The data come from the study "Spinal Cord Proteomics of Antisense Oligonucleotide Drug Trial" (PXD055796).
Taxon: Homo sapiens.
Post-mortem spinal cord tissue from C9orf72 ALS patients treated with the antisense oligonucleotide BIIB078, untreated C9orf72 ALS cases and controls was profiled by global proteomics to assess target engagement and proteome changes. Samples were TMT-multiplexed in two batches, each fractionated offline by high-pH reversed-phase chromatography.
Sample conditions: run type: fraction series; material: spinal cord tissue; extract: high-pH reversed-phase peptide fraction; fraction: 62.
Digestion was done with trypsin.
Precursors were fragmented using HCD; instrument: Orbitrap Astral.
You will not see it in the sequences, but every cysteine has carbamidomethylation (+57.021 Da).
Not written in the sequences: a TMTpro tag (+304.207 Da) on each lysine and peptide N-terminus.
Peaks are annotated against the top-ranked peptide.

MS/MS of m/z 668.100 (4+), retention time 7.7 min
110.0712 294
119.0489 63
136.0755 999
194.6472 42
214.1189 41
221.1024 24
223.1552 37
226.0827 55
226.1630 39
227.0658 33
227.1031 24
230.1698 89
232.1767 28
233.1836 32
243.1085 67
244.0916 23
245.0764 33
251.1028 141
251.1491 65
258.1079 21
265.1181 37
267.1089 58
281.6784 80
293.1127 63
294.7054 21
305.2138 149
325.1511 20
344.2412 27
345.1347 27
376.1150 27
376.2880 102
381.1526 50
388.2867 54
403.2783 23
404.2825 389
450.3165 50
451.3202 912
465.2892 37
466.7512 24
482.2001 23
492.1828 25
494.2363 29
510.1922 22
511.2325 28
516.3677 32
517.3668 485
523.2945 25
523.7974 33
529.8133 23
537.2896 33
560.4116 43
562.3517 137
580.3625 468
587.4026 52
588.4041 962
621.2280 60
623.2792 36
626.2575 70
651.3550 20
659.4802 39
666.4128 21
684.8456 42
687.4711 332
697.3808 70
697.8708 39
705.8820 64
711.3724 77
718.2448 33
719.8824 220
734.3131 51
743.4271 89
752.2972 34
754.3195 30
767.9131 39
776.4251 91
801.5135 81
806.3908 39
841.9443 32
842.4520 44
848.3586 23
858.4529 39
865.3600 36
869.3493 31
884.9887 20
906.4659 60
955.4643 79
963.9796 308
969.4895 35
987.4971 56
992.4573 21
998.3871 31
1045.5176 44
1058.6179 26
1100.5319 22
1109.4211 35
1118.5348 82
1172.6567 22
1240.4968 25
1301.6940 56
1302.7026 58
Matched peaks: [(136.08, "imm(Y)"), (588.40, "b3"), (451.32, "y1"), (517.37, "b2"), (580.36, "y2"), (404.28, "b1"), (687.47, "b4"), (963.98, "b14²⁺"), (110.07, "imm(H)"), (719.88, "b10²⁺"), (305.21, "tag ion"), (562.35, "y2-H2O"), (376.29, "a1"), (776.43, "b11²⁺"), (743.43, "y3"), (1118.53, "y6"), (801.51, "b5"), (281.68, "y2-H2O²⁺"), (955.46, "b14-NH3²⁺"), (711.37, "b10-NH3²⁺"), (243.11, "internal-NQ"), (251.15, "internal-HL"), (293.11, "internal-YE"), (906.47, "b13²⁺"), (1302.70, "b9+i"), (267.11, "internal-EH"), (1301.69, "b9"), (987.50, "y5"), (226.08, "internal-EN-H2O"), (381.15, "internal-NEH"), (842.45, "b12²⁺+i"), (1045.52, "b15²⁺"), (560.41, "a3"), (684.85, "y8²⁺"), (214.12, "internal-VN"), (858.45, "y4"), (767.91, "b11-NH3²⁺"), (226.16, "y1²⁺"), (806.39, "y10²⁺"), (659.48, "a4"), (223.16, "internal-HL-CO"), (265.12, "internal-YE-CO"), (969.49, "y5-H2O"), (245.08, "internal-ED"), (227.07, "internal-ED-H2O"), (841.94, "b12²⁺"), (494.24, "internal-NEHL"), (511.23, "internal-EHLM"), (376.12, "internal-MED"), (1058.62, "b7"), (244.09, "internal-EN"), (1172.66, "b8"), (510.19, "internal-ENEH"), (1100.53, "y6-H2O"), (258.11, "internal-QE")]
Ranking:
#1 VLAVNQENEHLMEDYEK (confidence 99%)
Elemental formula: C104[13C]14H187N25[15N]4O38S
Share of listed intensity explained: 82%
Backbone bonds with an ion: 15 of 16
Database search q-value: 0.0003
From protein: Alpha-actinin-4 (ACTN4, O43707)
Species: Homo sapiens
Neutral mass: 2668.371 Da
Order not shown by the fragments: Q6-E7